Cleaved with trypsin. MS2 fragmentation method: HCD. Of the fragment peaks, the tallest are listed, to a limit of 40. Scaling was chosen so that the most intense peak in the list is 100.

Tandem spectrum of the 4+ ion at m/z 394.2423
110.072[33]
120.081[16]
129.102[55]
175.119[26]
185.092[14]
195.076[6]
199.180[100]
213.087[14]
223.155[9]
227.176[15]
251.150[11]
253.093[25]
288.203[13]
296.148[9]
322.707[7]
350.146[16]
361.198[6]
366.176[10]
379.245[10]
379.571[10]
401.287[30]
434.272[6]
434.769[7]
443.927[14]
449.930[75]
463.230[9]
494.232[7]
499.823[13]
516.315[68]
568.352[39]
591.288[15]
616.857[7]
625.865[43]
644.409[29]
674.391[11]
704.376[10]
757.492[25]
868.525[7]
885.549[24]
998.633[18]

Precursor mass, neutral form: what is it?
The m/z less the proton mass (1.00728), all multiplied by 4, is 1572.940 Da.

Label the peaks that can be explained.
y1 +R = 175.12 | y2 +L = 288.20 | y3 +I = 401.29 | y4 +D = 516.32 | y5 +K = 644.41 | y5^2 = 322.71 | y6 +L = 757.49 | y7 +Q = 885.55 | y8 +L = 998.63 | y8^2 = 499.82 | y9^2 +H = 568.35 | y10^2 +D = 625.87 | y11^2 +P = 674.39 | y11^3 = 449.93 | b2 +LL = 227.18 | y7-NH3 = 868.53 | y7-H2O^2 = 434.27 | y7-NH3^2 = 434.77 | y10-H2O^2 = 616.86 | a2 = 199.18 | int. PD-CO = 185.09 | int. PD = 213.09 | int. HL-CO = 223.16 | int. HL = 251.15 | int. DH = 253.09 | int. PDH = 350.15 | int. DHL = 366.18 | int. LPDH = 463.23 | int. DHLQ = 494.23 | int. PDHLQ = 591.29 | int. PDHLQL = 704.38 | imm(H) = 110.07

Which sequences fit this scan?
LLPDHLQLKDILR
Confidence: secure, 99%

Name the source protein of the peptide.
Homocysteine-responsive endoplasmic reticulum-resident ubiquitin-like domain member 2 protein (HERPUD2, Q9BSE4), residues 62 to 74.

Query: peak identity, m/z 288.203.
The peak at m/z 288.203 comes from y2, that is, the last 2 residues (LR), charge 1+.